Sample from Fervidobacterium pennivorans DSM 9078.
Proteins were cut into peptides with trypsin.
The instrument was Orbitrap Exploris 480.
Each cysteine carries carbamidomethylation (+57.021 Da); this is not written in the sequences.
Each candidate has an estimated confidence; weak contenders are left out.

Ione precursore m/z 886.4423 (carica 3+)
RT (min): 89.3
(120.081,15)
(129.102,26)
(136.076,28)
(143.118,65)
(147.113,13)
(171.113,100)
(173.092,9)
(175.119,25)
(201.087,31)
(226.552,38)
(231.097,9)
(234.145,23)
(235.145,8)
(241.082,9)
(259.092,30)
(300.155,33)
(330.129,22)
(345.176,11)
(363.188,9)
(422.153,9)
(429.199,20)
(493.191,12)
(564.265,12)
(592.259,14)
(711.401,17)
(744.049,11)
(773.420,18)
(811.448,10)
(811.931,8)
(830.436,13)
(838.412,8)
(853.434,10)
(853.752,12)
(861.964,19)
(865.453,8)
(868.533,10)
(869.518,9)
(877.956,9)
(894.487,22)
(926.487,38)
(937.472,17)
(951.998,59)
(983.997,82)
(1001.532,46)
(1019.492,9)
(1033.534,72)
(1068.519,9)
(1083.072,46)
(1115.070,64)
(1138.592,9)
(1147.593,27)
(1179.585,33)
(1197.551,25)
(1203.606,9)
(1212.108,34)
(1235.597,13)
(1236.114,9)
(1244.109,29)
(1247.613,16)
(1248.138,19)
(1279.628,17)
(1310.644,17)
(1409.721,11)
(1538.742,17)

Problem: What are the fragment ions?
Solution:
m/z 175.12: y(1)
m/z 711.40: y(11)++
m/z 811.45: y(13)++
m/z 861.96: y(14)++
m/z 926.49: y(15)++
m/z 984.00: y(16)++
m/z 1033.53: y(17)++
m/z 1115.07: y(18)++
m/z 1179.59: y(19)++
m/z 1244.11: y(20)++
m/z 1279.63: y(21)++
m/z 171.11: b(2)
m/z 300.16: b(3)
m/z 429.20: b(4)
m/z 592.26: b(5)
m/z 894.49: y(15)-CH4SO++
m/z 952.00: y(16)-CH4SO++
m/z 1001.53: y(17)-CH4SO++
m/z 1083.07: y(18)-CH4SO++
m/z 1147.59: y(19)-CH4SO++
m/z 1212.11: y(20)-CH4SO++
m/z 1235.60: y(20)-NH3++
m/z 143.12: a(2)
m/z 564.27: a(5)
m/z 173.09: internal TA
m/z 201.09: internal AE
m/z 231.10: internal ET
m/z 241.08: internal EE-H2O
m/z 259.09: internal EE
m/z 330.13: internal AEE
m/z 422.15: internal EEY
m/z 493.19: internal AEEY
m/z 120.08: imm. F
m/z 136.08: imm. Y

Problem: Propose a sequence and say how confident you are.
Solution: VAEEYVDETAEKRFEEIM[+15.9949]ALIR
How sure: very high

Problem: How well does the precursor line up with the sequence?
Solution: Calculated m/z: 886.4424; error: -0.1 ppm.

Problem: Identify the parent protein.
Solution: Valine--tRNA ligase (valS, H9UBI1), residues 706 to 727.

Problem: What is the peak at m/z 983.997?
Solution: m/z 983.997 corresponds to y(16)++, i.e. the last 16 residues (DETAEKRFEEIMALIR), charge 2+.

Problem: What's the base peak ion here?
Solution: At m/z 171.113: b(2), corresponding to the first 2 residues (VA), charge 1+.